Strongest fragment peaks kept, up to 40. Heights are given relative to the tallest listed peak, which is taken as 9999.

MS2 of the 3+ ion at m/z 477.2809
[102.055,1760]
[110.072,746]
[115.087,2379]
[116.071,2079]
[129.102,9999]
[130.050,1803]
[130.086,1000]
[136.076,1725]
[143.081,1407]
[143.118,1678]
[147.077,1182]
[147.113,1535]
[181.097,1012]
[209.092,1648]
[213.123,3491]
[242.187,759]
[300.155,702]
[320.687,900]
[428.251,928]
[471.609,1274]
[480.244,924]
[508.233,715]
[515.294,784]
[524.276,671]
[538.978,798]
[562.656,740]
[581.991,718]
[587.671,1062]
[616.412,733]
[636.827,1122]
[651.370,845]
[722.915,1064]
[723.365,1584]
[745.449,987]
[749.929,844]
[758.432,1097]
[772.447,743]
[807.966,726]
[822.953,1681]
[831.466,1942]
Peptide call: KADKEIEDLKIK (90%)
Chemical formula: C63H112N16O21
Precursor mass error: +1.4 ppm
Explained intensity: 33%
Bonds covered: 4 of 11
Precursor neutral mass: 1428.821 Da
Ion assignments:
* 102.055 = E immonium
* 129.102 = y1-H2O
* 130.086 = y1-NH3
* 147.113 = y1
* 242.187 = y2-H2O
* 471.609 = parent-NH3+++
* 616.412 = y5
* 651.370 = y11++
* 745.449 = y6

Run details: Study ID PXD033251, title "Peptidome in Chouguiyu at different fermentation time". The sample originates from Siniperca chuatsi. The sample: material: fermented fish (Chouguiyu); treatment: spontaneous fermentation; time: 8 days fermentation; extract: peptide extract (0.01 M HCl, ethanol deproteinised). Peptides analyzed as is, no protease digest. Note that the data were acquired on Q Exactive HF with HCD fragmentation.